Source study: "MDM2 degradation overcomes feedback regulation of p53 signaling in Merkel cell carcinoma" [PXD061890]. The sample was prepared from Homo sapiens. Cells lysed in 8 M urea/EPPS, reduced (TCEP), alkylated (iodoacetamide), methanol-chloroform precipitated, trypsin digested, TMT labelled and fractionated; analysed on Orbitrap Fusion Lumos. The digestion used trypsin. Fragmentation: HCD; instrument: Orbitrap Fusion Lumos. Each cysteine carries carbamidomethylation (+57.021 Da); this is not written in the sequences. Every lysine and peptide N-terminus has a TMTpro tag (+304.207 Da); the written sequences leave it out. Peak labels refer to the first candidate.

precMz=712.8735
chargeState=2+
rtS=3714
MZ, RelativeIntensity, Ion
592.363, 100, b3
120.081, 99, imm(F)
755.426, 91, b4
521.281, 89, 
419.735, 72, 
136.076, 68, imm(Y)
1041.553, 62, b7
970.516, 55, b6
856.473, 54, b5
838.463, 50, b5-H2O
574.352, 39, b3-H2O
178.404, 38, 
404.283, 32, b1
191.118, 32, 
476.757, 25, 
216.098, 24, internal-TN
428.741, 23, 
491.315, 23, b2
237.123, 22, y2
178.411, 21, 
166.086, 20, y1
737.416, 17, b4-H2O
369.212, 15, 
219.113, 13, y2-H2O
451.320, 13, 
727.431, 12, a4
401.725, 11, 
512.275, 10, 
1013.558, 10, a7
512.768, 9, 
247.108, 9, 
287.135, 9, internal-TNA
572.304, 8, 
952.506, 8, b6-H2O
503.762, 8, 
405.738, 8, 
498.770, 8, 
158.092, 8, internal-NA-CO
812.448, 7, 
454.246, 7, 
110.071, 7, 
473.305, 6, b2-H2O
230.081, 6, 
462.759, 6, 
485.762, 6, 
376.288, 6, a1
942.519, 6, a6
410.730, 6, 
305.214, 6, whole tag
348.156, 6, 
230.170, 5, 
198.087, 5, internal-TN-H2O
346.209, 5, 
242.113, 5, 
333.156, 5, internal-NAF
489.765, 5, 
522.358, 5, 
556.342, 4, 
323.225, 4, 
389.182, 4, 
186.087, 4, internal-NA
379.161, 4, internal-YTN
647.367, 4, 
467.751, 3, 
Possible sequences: {"VSTYTNAFAF": "very strong, 99%"}
Elemental formula: C61[13C]7H98N12[15N]2O19; Theoretical neutral mass: 1423.7308 Da; Precursor mass error: +1.1 ppm; Cleavages seen: 9 of 9; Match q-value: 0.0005; From protein: Equilibrative nucleobase transporter 1 (SLC43A3, Q8NBI5); Position in protein: 315-324; Taxon: Homo sapiens; Specificity: one end was not made by the enzyme; Residues the ladder does not order: none